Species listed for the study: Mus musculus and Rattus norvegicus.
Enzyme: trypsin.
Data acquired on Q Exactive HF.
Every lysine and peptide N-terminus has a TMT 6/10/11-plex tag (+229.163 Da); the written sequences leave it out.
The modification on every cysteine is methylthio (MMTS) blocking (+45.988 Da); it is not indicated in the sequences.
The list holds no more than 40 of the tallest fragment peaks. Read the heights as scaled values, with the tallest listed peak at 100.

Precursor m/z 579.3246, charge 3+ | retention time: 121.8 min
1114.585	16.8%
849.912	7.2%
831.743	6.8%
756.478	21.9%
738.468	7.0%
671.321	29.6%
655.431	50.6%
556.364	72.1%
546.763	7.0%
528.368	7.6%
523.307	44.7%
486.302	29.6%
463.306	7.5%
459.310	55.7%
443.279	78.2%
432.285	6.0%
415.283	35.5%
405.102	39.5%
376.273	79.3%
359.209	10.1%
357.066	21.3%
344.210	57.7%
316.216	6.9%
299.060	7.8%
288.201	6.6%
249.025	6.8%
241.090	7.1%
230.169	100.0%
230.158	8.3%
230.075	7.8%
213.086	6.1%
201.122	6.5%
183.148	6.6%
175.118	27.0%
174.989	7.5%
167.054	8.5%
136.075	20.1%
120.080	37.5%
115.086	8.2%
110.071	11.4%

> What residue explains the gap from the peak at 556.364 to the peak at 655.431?
Delta = 99.067; match: valine (V) (residue mass 99.068).

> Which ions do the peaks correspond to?
y1 +K: 376.273
y2 +M(+15.99): 523.307
b1 +N: 344.210
b2 +V: 443.279
b3 +L: 556.364
b4 +V: 655.431
b5 +T: 756.478
b8 +EDN: 1114.585
y2-CH4SO: 459.310
b5-H2O: 738.468
a1: 316.216
a2: 415.283
a3: 528.368
VT internal: 201.122
DN internal: 230.075
whole tag: 230.169

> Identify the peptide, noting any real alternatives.
NVLVTEDNVM(+15.99)K
How sure: 0.99

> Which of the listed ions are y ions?
y1 and y2.